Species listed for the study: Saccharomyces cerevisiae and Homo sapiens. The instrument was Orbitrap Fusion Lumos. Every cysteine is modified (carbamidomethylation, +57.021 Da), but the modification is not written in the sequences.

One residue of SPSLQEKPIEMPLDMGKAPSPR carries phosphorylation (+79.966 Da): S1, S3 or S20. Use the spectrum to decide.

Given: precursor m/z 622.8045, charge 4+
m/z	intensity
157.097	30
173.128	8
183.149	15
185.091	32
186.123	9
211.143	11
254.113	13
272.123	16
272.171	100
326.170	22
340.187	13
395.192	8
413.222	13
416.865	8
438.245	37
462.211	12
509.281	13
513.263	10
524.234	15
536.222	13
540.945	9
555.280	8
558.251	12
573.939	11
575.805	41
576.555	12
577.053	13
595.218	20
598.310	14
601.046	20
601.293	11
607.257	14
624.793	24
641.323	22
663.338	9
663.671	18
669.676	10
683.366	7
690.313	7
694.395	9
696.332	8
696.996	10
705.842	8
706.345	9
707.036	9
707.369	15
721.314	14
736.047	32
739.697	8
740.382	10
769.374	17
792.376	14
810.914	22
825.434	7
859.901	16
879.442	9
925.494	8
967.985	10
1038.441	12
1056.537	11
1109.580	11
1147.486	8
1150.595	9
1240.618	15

The answer is S20, corresponding to SPSLQEKPIEMPLDMGKAPS[+79.9663]PR. Evidence: b3 at 272.123, y11++ at 624.793 and y15++ at 859.901. Fits S20. Does not fit S3. Supporting ion data: b2 at 185.091, b3 at 272.123 and y11++ at 624.793. Fit: S20, not S1.

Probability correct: 0.99
Identified fragments: 157.097 [a2], 183.149 [internal PI-CO], 185.091 [b2], 186.123 [internal GK], 211.143 [internal PI], 254.113 [b3-H2O], 272.123 [b3], 272.171 [y2], 326.170 [internal PLD], 340.187 [internal PIE], 413.222 [y8-H3PO4++], 416.865 [y11+++], 438.245 [y4-H3PO4], 462.211 [y8++], 509.281 [y5-H3PO4], 513.263 [b5], 536.222 [y4], 555.280 [internal PSLQE], 575.805 [y11-H3PO4++], 598.310 [precursor-H3PO4++++], 601.046 [y21++++], 601.293 [y21++++ M+1], 607.257 [y5], 624.793 [y11++], 641.323 [y12-H3PO4++], 683.366 [internal PSLQEK], 690.313 [y12++], 694.395 [y7-H3PO4], 705.842 [y13-H3PO4++], 706.345 [y13-H3PO4++ M+1], 792.376 [y7], 810.914 [y15-H3PO4++], 825.434 [y8-H3PO4], 859.901 [y15++], 967.985 [b18-H2O++], 1038.441 [y9], 1109.580 [b10], 1150.595 [y11-H3PO4], 1240.618 [b11]